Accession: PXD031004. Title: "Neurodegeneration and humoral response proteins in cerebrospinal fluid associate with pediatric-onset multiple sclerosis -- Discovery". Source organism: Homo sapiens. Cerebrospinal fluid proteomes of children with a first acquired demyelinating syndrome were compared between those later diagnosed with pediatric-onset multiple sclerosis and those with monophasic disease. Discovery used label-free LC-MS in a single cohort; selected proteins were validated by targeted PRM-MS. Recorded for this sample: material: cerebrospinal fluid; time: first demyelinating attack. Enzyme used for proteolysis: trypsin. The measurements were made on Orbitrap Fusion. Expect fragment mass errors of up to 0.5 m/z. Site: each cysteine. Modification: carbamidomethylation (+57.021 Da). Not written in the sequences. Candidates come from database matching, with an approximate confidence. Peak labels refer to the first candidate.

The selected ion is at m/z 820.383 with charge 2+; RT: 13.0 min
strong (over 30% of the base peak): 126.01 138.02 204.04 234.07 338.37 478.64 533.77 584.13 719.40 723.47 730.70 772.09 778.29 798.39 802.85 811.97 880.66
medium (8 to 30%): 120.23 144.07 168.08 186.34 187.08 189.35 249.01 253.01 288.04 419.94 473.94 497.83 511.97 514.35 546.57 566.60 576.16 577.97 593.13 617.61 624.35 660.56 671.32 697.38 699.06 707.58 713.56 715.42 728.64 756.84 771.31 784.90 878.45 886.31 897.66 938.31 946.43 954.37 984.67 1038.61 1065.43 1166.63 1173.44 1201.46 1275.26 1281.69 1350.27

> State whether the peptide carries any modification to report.
Negative.

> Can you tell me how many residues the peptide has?
15 residues long.

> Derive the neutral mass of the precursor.
Subtract 1.00728 from the m/z and multiply the result by 2: 1638.751 Da.

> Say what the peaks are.
288.04 b3 | 338.37 y2 | 584.13 y10^2 | 784.90 y14^2 | 880.66 y7 | 1065.43 y9 | 1166.63 y10 | 1173.44 b12 | 1281.69 y11

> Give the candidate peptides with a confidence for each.
* ATDADTGKNAEVEYR (very strong)

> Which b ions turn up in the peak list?
b3 and b12.

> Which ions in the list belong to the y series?
y2, y7, y9, y10, y11 and y14.

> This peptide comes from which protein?
Cadherin-10 (CDH10, Q9Y6N8), residues 293 to 307.